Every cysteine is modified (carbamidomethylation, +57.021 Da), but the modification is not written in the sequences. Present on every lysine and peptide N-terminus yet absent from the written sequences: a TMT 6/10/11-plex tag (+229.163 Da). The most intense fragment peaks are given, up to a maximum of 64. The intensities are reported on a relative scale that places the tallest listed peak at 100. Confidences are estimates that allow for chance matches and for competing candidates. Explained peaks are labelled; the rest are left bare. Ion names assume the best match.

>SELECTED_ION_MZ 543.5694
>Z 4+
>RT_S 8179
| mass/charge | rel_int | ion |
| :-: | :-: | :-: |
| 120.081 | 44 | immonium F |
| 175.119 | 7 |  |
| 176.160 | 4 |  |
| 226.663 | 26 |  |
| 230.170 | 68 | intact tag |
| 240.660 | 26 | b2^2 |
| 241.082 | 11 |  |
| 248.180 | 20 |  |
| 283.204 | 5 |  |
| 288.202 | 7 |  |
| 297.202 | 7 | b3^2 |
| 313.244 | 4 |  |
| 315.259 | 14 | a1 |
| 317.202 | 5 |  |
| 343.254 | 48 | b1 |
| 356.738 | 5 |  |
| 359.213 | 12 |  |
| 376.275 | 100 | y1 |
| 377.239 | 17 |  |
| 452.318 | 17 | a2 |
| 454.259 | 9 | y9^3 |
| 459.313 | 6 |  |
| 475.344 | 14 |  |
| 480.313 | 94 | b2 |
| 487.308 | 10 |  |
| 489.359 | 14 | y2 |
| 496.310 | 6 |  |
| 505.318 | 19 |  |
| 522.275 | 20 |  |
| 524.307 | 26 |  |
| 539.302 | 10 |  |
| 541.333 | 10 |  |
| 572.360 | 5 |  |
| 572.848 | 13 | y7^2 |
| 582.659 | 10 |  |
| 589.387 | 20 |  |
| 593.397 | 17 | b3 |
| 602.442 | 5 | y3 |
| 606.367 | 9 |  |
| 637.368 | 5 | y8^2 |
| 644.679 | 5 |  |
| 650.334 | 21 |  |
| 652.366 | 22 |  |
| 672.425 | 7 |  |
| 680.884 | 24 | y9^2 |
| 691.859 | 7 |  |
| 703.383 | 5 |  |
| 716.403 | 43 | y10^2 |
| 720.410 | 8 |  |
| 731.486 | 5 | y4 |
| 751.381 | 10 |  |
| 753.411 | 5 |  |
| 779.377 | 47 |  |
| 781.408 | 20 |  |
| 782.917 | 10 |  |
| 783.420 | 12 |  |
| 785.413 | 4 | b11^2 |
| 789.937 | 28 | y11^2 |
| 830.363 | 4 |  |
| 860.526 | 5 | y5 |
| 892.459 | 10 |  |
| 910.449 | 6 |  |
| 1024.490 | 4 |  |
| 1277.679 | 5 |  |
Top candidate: LHLFASEQREEIIK, probability 99%
Modifications: only the fixed ones; Elemental formula: C93[13C]8H165N23[15N]2O27; Monoisotopic mass: 2170.2516 Da; Share of listed intensity explained: 54%; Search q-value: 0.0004; Observed mass: 2170.248 Da

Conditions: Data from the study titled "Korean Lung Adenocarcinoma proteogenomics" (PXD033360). The sample was taken from Homo sapiens. Sample conditions: material: lung tissue; clinical group: never-smoker lung adenocarcinoma without EGFR or ALK alteration; extract: tryptic peptides, high-pH reversed-phase fraction, global proteome; fraction: 14. The sample was digested using trypsin. Which instrument and fragmentation? Q Exactive and HCD.